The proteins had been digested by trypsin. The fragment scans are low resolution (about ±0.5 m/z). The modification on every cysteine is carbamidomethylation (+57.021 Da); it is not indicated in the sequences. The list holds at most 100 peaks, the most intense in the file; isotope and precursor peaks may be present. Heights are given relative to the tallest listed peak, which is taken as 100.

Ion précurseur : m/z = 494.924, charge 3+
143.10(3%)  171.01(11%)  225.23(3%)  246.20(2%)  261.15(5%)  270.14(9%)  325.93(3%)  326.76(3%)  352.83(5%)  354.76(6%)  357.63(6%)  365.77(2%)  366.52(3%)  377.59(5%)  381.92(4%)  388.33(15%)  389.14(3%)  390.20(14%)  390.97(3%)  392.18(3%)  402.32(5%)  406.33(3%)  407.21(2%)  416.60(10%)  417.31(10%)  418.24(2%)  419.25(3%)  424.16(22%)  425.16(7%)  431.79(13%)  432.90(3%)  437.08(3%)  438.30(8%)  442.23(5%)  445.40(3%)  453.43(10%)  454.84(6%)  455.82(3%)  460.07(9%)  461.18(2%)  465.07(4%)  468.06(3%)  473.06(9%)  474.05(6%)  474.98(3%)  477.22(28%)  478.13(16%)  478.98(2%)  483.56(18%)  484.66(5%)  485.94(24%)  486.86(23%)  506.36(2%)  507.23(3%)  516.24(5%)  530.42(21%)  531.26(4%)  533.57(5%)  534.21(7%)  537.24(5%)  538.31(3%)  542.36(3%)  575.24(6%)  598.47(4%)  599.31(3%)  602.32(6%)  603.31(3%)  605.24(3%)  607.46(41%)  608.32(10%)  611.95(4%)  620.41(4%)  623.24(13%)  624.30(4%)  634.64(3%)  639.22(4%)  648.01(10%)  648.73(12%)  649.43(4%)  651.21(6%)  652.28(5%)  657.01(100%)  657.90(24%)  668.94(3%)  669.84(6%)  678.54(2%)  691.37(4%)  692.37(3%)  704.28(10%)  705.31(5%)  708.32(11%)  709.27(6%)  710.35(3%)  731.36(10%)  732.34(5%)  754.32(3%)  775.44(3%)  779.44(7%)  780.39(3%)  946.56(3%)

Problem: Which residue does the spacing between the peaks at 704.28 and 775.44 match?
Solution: The distance between the peaks is 71.16, which fits the residue mass of alanine (A), 71.04.

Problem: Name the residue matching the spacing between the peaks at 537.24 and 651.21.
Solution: The gap amounts to 113.97; the matching residue is asparagine (N) at residue mass 114.04.

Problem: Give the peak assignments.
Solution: 657.01 [y12++], 607.46 [y11++], 424.16 [y3], 530.42 [b11++], 388.33 [b8++], 390.20 [y7++], 708.32 [y6], 171.01 [b2], 416.60 [b9++], 648.01 [y12-H2O++], 704.28 [b7], 270.14 [b3], 779.44 [y7], 425.16 [y3 iso1], 651.21 [y5], 709.27 [y6 iso1], 575.24 [b6], 705.31 [b7 iso1], 261.15 [y2], 537.24 [y4], 775.44 [b8], 780.39 [y7 iso1], 143.10 [a2]

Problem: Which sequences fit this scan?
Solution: GIVFSAEAGNLYNK, probability 0.99